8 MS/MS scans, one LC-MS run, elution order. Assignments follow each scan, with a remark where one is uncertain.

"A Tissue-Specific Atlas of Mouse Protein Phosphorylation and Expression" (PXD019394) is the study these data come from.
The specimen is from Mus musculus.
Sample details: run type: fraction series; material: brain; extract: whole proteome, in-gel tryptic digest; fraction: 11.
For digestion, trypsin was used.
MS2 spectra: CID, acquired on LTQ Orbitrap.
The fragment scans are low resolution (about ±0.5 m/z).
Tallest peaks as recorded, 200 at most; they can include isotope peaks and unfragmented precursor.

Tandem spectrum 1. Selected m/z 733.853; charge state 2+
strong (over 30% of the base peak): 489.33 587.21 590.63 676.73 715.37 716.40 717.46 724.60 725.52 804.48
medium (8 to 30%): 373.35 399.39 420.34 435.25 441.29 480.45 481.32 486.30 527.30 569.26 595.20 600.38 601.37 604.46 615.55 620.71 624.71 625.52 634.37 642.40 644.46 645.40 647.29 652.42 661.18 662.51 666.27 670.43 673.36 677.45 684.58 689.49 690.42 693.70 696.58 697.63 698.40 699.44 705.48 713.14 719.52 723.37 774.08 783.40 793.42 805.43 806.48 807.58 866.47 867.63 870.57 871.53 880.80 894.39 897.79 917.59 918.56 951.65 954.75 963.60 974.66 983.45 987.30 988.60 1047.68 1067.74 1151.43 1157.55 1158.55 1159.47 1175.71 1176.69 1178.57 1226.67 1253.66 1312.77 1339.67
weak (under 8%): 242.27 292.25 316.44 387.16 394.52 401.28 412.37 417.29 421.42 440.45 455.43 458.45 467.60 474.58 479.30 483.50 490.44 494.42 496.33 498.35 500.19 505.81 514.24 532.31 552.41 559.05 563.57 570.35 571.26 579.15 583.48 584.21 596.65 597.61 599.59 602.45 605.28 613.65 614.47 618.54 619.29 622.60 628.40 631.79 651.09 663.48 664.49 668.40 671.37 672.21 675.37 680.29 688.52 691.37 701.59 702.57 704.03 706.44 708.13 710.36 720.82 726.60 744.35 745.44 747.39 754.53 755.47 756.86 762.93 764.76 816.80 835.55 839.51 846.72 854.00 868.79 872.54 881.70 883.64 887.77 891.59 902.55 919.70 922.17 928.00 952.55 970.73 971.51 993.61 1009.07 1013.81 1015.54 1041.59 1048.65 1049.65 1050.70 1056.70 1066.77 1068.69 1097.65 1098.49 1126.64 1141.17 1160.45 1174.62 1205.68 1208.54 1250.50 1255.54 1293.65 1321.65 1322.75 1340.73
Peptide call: YKQEIGFSNWGH at M+1
How sure: 60%
Measured neutral mass: 1465.691 Da (M+1 peak)
Fragment matches:
600.38,y5
747.39,y6
804.48,y7
917.59,y8
1174.62,y10
292.25,b2
420.34,b3
662.51,b5
719.52,b6
866.47,b7
1253.66,b10
1157.55,y10-NH3
532.31,b4-NH3
644.46,b5-H2O
645.40,b5-NH3
634.37,a5
724.60,precursor-H2O²⁺
663.48,b5 M+1
805.43,y7 M+1
1158.55,y10-NH3 M+1

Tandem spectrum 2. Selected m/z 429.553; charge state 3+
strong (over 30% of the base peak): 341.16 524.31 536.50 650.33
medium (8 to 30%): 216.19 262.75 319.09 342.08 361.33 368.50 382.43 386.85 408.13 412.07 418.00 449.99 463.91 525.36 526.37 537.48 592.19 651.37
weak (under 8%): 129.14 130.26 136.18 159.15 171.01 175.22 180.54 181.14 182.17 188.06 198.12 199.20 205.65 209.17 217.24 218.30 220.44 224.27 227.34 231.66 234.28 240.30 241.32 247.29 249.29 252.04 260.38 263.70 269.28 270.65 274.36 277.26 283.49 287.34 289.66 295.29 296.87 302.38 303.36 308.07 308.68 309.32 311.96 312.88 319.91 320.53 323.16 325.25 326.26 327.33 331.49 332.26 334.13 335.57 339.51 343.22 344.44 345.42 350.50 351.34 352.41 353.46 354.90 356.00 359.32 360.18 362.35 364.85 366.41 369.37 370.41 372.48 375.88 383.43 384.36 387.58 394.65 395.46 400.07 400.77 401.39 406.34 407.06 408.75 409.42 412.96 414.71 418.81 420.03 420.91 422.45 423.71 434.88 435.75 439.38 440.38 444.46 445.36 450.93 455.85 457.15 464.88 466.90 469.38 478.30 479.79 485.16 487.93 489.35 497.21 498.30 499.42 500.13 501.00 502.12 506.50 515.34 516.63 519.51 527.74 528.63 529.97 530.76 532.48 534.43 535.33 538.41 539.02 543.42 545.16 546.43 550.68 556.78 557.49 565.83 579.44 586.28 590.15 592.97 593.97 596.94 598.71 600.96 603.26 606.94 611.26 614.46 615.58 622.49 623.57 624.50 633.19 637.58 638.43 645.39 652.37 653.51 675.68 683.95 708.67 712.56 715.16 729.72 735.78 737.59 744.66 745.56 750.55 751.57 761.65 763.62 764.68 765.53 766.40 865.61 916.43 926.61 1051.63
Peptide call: SQAIDLLYWR with a sodium ion in place of a proton (+21.982 Da); the site is not settled
How sure: 90%
Measured neutral mass: 1285.637 Da
Fragment matches:
361.33,y2
524.31,y3
262.75,y3²⁺
637.58,y4
444.46,y6²⁺
501.00,y7²⁺
536.50,y8²⁺
216.19,b2
287.34,b3
650.33,b6
763.62,b7
463.91,b8²⁺
382.43,b7²⁺ or b4-H2O
136.18,immonium Y
362.35,y2 M+1
525.36,y3 M+1
638.43,y4 M+1
651.37,b6 M+1
764.68,b7 M+1

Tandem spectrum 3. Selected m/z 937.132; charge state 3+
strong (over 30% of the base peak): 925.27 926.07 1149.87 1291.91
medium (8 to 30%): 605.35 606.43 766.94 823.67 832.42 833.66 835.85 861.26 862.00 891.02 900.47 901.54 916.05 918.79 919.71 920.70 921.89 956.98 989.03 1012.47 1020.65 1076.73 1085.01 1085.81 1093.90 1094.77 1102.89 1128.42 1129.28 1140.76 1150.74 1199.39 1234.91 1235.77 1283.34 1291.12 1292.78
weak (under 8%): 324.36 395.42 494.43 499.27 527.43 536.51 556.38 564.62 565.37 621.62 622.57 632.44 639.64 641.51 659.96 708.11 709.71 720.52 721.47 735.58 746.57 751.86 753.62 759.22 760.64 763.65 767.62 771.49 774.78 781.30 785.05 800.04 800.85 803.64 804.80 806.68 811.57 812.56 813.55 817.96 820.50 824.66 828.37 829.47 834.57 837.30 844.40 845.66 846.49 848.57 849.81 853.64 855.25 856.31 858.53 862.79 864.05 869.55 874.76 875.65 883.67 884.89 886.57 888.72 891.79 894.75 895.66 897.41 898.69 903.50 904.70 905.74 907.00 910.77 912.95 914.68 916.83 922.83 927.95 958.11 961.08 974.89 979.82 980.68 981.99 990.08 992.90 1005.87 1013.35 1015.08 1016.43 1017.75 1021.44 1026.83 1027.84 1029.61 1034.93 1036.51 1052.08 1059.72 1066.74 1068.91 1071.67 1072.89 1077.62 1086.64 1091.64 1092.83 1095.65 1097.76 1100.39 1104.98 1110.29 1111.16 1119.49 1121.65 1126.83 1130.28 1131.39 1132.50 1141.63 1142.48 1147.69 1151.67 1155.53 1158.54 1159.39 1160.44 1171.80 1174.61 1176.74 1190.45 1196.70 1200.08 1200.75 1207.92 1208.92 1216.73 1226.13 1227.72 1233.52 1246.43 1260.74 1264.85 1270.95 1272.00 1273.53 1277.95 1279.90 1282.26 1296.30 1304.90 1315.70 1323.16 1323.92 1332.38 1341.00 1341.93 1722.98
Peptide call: QVLAVEEQLEHC[Carbamidomethyl]MLGHTIDLNSGSK at M+1
How sure: 80%
Lower-ranked matches: QVLAVEEQLEHC[Carbamidomethyl]MLGHTIDLN[Deamidated]SGSK (5%); Q[Deamidated]VLAVEEQLEHC[Carbamidomethyl]MLGHTIDLNSGSK (5%)
Measured neutral mass: 2808.374 Da (M+1 peak)
Fragment matches (first sequence):
605.35,y6
833.66,y8
1128.42,y11
835.85,y15²⁺
1020.65,y18²⁺
1085.01,y19²⁺
1149.87,y20²⁺
1199.39,y21²⁺
1234.91,y22²⁺
823.67,y22³⁺
1291.12,y23²⁺
897.41,b8
1102.89,b19²⁺
891.02,y16-H2O²⁺
1140.76,y20-H2O²⁺
766.94,y14²⁺ or y20³⁺
606.43,y6 M+1
834.57,y8 M+1
1129.28,y11 M+1

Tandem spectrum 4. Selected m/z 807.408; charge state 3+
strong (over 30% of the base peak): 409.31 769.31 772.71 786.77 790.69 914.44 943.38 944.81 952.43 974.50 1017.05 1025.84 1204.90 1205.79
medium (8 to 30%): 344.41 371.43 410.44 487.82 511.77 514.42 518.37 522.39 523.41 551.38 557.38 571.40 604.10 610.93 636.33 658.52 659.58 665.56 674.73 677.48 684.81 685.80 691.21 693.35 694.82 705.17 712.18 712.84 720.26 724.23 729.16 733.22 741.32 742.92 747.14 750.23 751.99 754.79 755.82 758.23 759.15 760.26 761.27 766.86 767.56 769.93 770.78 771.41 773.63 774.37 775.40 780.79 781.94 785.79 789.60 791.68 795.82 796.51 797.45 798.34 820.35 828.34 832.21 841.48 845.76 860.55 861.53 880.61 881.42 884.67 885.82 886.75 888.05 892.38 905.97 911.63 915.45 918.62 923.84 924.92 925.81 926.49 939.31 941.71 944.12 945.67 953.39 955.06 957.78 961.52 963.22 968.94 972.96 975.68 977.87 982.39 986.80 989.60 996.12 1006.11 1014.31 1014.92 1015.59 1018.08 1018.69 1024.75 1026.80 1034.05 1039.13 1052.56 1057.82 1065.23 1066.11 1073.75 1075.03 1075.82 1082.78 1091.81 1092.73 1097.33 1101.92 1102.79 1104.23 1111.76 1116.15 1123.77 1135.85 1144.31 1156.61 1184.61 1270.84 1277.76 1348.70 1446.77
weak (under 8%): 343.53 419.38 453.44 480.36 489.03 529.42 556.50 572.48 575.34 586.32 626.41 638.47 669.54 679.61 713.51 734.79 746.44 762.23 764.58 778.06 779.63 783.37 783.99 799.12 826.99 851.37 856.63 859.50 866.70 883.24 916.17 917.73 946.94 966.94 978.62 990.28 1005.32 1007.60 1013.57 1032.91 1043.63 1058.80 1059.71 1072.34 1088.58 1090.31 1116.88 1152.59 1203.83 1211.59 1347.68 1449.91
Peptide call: SIAVFGPIVNEGYVNSDSGPELR
How sure: 99%
Modifications: none
Formula: C107H166N28O36
Measured neutral mass: 2419.202 Da
Specificity: one end was not made by the enzyme
Fragment matches:
514.42,y4
571.40,y5
658.52,y6
860.55,y8
974.50,y9
1073.75,y10
712.18,y13²⁺
769.31,y14²⁺
923.84,y17²⁺
952.43,y18²⁺
1025.84,y19²⁺
371.43,b4
518.37,b5
575.34,b6
884.67,b9
1184.61,b12
1347.68,b13
674.73,b13²⁺
1446.77,b14
724.23,b14²⁺
925.81,b18²⁺
1123.77,b22²⁺
572.48,y5 M+1
861.53,y8 M+1
975.68,y9 M+1

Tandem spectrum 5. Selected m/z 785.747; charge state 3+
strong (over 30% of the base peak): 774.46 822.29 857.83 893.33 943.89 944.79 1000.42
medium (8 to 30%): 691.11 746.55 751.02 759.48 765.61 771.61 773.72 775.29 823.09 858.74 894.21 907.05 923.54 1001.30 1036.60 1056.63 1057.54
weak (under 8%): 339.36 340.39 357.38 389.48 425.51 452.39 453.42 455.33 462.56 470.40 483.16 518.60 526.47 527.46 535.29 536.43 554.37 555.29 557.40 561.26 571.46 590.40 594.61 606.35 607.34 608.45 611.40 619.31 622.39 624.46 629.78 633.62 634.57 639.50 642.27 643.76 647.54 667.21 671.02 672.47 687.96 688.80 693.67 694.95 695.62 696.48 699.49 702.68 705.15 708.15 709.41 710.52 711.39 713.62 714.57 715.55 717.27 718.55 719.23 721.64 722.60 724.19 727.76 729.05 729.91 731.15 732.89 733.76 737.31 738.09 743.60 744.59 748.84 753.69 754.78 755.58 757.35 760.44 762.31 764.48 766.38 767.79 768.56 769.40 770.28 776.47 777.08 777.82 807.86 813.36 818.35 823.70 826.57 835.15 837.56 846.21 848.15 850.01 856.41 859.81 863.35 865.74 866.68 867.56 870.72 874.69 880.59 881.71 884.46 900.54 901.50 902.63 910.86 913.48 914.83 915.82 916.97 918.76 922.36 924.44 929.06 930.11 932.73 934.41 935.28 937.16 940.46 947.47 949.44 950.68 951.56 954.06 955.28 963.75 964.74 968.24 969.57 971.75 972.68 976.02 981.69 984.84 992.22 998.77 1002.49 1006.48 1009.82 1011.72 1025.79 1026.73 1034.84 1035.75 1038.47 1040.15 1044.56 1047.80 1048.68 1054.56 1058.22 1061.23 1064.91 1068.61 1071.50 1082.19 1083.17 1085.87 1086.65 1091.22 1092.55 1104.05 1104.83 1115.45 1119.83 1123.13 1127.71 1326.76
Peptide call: QDLLTAAPASEIAEGLNLHTIR + a sodium ion in place of a proton (+21.982 Da) (site open)
How sure: 90%
Measured neutral mass: 2354.219 Da
Fragment matches:
923.54,y8
773.72,y14²⁺
822.29,y15²⁺
857.83,y16²⁺
893.33,y17²⁺
943.89,y18²⁺
1000.42,y19²⁺
1056.63,y20²⁺
924.44,y8 M+1

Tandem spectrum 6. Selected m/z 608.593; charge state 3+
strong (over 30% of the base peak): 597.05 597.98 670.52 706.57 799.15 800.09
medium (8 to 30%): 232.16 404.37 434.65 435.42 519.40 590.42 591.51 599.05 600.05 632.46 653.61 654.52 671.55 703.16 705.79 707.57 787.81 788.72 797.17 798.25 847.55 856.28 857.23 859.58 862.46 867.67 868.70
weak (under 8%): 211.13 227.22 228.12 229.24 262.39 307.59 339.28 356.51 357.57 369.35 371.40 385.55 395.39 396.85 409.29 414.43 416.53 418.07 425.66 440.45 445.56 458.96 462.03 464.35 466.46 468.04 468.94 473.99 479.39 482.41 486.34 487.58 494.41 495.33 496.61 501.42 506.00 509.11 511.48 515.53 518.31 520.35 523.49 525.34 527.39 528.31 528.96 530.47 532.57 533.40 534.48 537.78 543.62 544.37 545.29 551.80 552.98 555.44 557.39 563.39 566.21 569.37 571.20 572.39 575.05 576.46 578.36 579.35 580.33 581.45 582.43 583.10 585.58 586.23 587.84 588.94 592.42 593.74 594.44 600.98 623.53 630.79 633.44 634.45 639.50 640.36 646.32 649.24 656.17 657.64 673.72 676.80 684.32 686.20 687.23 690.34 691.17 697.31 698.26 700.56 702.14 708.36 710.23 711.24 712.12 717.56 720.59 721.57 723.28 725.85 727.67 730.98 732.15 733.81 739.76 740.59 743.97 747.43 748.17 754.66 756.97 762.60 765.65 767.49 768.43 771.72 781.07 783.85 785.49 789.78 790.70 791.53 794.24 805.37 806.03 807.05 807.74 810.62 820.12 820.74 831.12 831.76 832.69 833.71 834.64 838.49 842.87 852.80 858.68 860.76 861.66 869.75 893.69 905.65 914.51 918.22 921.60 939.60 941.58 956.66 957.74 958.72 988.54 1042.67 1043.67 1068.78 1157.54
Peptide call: LNWAFEMYDLDGDGR and a sodium ion in place of a proton (+21.982 Da), position not fixed by the fragments
How sure: 90%
Measured neutral mass: 1822.757 Da
Fragment matches:
232.16,y2
404.37,y4
519.40,y5
670.52,y11²⁺
705.79,y12²⁺
799.15,y13²⁺
856.28,y14²⁺
414.43,b3
653.61,b10²⁺
797.17,b13²⁺
597.05,y10²⁺ or b9²⁺
632.46,y6 or b5
520.35,y5 M+1

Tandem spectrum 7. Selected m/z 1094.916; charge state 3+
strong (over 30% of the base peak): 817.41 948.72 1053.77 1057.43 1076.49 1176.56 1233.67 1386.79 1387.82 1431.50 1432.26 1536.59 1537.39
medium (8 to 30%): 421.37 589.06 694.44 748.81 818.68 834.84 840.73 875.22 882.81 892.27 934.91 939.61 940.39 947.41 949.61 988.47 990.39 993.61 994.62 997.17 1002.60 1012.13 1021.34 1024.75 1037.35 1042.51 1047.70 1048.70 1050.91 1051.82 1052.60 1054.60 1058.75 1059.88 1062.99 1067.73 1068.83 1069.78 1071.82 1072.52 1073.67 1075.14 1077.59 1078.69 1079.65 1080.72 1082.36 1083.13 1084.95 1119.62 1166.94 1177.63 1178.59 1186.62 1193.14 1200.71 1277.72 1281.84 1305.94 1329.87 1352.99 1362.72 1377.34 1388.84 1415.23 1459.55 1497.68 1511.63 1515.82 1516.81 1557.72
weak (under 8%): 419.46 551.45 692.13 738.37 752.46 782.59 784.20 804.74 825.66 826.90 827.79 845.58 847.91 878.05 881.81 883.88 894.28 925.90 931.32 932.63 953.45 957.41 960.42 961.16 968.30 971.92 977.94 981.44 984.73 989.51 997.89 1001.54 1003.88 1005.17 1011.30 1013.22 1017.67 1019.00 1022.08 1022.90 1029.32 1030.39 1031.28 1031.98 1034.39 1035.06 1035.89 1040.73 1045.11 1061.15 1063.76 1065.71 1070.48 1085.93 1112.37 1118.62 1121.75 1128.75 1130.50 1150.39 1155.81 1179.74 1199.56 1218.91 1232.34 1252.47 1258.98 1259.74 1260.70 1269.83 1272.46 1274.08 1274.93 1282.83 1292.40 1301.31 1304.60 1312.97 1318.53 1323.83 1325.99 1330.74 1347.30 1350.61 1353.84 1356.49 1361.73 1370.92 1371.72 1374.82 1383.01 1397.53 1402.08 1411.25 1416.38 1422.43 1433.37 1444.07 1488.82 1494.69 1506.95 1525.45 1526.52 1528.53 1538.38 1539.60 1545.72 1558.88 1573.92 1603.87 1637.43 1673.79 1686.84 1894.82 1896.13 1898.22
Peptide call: LPPLPSLTSQPHQVLASEPIPFSDLQ[Deamidated]QVSR
How sure: 40%
Lower-ranked matches: LPPLPSLTSQPHQVLASEPIPFSDLQQ[Deamidated]VSR (35%)
Measured neutral mass: 3281.726 Da
Fragment matches (first sequence):
694.44,y12²⁺
1603.87,y14
1076.49,y19²⁺
1431.50,y26²⁺
1536.59,y28²⁺
1057.43,y29³⁺
421.37,b4
840.73,b16²⁺
1896.13,b18
948.72,b18²⁺
997.17,b19²⁺
1053.77,b20²⁺
1511.63,b28²⁺
875.22,b17-H2O²⁺
939.61,b18-H2O²⁺

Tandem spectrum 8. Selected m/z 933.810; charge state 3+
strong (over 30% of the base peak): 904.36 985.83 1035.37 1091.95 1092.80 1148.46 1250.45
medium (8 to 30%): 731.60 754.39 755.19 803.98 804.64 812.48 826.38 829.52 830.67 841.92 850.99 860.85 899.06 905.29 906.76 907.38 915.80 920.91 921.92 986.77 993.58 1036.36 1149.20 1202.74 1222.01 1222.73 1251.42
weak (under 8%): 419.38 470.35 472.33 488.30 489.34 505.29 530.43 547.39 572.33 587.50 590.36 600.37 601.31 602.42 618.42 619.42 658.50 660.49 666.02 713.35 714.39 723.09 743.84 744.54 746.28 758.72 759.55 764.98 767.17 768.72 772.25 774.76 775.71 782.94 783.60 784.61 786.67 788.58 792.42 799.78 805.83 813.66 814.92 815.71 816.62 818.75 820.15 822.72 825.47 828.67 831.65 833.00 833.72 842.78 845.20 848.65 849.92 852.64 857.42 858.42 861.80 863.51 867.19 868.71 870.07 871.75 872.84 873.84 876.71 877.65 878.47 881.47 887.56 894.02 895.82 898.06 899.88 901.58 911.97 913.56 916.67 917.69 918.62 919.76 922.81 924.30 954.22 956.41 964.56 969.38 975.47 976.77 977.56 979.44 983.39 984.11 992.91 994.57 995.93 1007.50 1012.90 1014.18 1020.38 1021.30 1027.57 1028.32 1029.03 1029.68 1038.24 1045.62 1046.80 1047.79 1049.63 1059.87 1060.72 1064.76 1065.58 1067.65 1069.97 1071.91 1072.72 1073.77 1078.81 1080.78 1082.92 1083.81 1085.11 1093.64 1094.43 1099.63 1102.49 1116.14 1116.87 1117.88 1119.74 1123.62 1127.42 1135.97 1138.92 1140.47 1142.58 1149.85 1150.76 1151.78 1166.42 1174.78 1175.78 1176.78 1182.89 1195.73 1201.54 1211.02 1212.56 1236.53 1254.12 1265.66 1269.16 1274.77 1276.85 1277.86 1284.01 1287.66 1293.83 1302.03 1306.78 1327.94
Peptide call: N[Deamidated]GQGFILVYSLVNQQSFQDIKPM[Oxidation]R
How sure: 75%
Measured neutral mass: 2798.408 Da
Fragment matches:
1265.66,y10
754.39,y12²⁺
803.98,y13²⁺
860.85,y14²⁺
904.36,y15²⁺
985.83,y16²⁺
1035.37,y17²⁺
1091.95,y18²⁺
1148.46,y19²⁺
1222.01,y20²⁺
1250.45,y21²⁺
731.60,b7
993.58,b9
812.48,b8-H2O
813.66,b8-H2O M+1
994.57,b9 M+1